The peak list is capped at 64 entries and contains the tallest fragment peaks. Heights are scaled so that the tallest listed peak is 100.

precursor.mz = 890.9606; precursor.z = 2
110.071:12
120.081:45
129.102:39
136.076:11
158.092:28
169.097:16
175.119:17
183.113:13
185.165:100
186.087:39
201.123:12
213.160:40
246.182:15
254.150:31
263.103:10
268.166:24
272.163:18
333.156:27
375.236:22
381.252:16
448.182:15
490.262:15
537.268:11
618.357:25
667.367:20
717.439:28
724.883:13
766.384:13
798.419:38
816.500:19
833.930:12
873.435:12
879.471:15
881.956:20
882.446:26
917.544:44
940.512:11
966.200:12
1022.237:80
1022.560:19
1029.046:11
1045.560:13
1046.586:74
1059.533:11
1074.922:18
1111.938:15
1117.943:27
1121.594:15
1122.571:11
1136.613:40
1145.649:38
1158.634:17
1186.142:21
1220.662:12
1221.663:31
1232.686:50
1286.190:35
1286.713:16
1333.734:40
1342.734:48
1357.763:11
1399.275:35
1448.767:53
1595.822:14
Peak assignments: y1 +R = 175.119, y3 +SL = 375.236, y4 +D = 490.262, y5 +K = 618.357, y7 +VV = 816.500, y8 +T = 917.544, y9 +E = 1046.586, y10 +V = 1145.649, y11 +S = 1232.686, y12 +T = 1333.734, y12++ = 667.367, y13 +D = 1448.767, y13++ = 724.883, y14 +F = 1595.822, y14++ = 798.419, y15++ +A = 833.930, b2 +NA = 186.087, b3 +F = 333.156, b4 +D = 448.182, a2 = 158.092, prec-H2O++ = 881.956, prec-NH3++ = 882.446, int. TV-H2O = 183.113, int. TV = 201.123, int. FD = 263.103, imm F = 120.081
Suggested sequence: NAFDTSVETVVKDSLR
P(correct): 99%
Molecular formula: C76H125N21O28; Backbone bonds with an ion: 13 of 15; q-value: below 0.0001; Protein's organism: Akkermansia muciniphila; Order not fixed by the main ion series: S14-L15

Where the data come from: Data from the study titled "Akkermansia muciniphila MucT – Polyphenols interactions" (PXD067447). The sample was taken from Akkermansia muciniphila ATCC BAA-835. Experimental condition: strain: MucT (ATCC BAA-835); material: cells; medium: basal medium; treatment: vehicle control; time: 12 h. Peptides were generated by digestion with trypsin. MS instrument: Orbitrap Exploris 480 | fragmentation: HCD.